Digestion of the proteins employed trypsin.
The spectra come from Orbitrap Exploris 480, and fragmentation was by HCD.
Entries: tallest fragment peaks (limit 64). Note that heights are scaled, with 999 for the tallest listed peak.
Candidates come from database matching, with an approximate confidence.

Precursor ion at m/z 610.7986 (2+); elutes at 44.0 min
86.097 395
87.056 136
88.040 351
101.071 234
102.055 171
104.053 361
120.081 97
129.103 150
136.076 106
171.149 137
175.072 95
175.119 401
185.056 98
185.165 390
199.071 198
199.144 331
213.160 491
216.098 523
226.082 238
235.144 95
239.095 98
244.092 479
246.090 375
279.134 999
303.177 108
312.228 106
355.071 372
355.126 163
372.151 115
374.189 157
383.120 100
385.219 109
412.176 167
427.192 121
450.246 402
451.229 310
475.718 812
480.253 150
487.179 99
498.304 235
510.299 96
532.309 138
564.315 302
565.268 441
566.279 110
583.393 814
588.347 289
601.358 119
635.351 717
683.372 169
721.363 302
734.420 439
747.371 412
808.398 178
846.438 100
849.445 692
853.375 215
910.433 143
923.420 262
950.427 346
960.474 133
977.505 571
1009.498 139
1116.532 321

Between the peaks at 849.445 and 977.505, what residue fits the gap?
The distance between the peaks is 128.060, which fits the residue mass of glutamine (Q), 128.059.

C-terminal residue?
Arginine (R).

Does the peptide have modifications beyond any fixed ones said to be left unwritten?
Nope.

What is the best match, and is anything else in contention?
1. NEQDVALFER (0.99)

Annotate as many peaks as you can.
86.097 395 L/I immonium
87.056 136 a1
88.040 351 D immonium
101.071 234 Q immonium
102.055 171 E immonium
104.053 361 none
120.081 97 F immonium
129.103 150 none
136.076 106 none
171.149 137 none
175.072 95 none
175.119 401 y1
185.056 98 none
185.165 390 none
199.071 198 none
199.144 331 none
213.160 491 none
216.098 523 a2
226.082 238 b2-H2O
235.144 95 none
239.095 98 none
244.092 479 b2
246.090 375 none
279.134 999 none
303.177 108 none
312.228 106 none
355.071 372 none
355.126 163 b3-NH3
372.151 115 b3
374.189 157 none
383.120 100 none
385.219 109 none
412.176 167 none
427.192 121 none
450.246 402 none
451.229 310 y3
475.718 812 none
480.253 150 y8-H2O²⁺
487.179 99 b4
498.304 235 none
510.299 96 none
532.309 138 none
564.315 302 y4
565.268 441 none
566.279 110 none
583.393 814 none
588.347 289 none
601.358 119 none
635.351 717 y5
683.372 169 none
721.363 302 none
734.420 439 y6
747.371 412 none
808.398 178 none
846.438 100 none
849.445 692 y7
853.375 215 none
910.433 143 none
923.420 262 none
950.427 346 none
960.474 133 y8-NH3
977.505 571 y8
1009.498 139 none
1116.532 321 none
Probably co-isolated: MNIDASSSTDSGVDFGAR, 3+, precursor 610.60. Ions: b2 246.090, y3 303.177, y4 450.246, y7 721.363, y8 808.398, y9 923.420